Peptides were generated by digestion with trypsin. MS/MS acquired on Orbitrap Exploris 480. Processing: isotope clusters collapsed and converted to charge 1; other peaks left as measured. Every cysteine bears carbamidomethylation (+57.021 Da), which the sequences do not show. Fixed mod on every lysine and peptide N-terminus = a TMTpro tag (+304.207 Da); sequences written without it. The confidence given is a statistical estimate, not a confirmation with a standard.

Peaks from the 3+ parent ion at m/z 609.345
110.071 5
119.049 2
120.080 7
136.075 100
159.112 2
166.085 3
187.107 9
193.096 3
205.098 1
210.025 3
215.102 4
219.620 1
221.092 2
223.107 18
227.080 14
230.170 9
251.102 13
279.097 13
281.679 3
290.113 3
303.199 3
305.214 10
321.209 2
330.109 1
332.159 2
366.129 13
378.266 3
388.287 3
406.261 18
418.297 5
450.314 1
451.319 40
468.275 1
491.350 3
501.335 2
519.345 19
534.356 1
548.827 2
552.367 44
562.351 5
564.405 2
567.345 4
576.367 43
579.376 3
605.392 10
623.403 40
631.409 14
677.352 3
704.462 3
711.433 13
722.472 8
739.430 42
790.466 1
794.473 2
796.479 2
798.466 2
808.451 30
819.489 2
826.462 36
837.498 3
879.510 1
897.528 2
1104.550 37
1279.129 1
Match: TIGYSYDVATK, 99%
Modified residues: only the fixed ones | Calculated mass: 1825.0119 Da
What each peak is:
110.071 5 ?
119.049 2 ?
120.080 7 ?
136.075 100 imm(Y)
159.112 2 ?
166.085 3 ?
187.107 9 internal DV-CO
193.096 3 internal GY-CO
205.098 1 ?
210.025 3 ?
215.102 4 internal DV
219.620 1 ?
221.092 2 internal GY
223.107 18 internal YS-CO
227.080 14 ?
230.170 9 ?
251.102 13 internal YS
279.097 13 internal YD
281.679 3 ?
290.113 3 ?
303.199 3 y3-H2O²⁺
305.214 10 intact tag
321.209 2 ?
330.109 1 ?
332.159 2 ?
366.129 13 internal SYD
378.266 3 a1
388.287 3 ?
406.261 18 b1
418.297 5 ?
450.314 1 ?
451.319 40 y1
468.275 1 ?
491.350 3 a2
501.335 2 b2-H2O
519.345 19 b2
534.356 1 y2-H2O
548.827 2 ?
552.367 44 y2
562.351 5 ?
564.405 2 ?
567.345 4 ?
576.367 43 b3
579.376 3 ?
605.392 10 y3-H2O
623.403 40 y3
631.409 14 ?
677.352 3 ?
704.462 3 y4-H2O
711.433 13 a4
722.472 8 y4
739.430 42 b4
790.466 1 ?
794.473 2 ?
796.479 2 ?
798.466 2 a5
808.451 30 b5-H2O
819.489 2 y5-H2O
826.462 36 b5
837.498 3 y5
879.510 1 ?
897.528 2 ?
1104.550 37 b7
1279.129 1 ?